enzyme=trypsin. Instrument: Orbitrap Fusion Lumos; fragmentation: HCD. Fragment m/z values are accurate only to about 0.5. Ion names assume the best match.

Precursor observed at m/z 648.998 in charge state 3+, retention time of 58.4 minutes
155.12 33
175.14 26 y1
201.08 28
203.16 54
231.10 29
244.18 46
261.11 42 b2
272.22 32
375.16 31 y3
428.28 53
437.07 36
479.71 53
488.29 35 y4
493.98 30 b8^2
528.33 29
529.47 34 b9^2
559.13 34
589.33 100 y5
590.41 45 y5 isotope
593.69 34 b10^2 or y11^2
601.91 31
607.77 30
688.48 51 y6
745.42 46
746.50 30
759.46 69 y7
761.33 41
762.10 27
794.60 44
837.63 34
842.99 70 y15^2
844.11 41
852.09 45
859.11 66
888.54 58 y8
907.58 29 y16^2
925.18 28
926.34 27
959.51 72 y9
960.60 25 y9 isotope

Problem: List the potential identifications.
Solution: {"MEVDRQNLAEAVTLAER": "high"}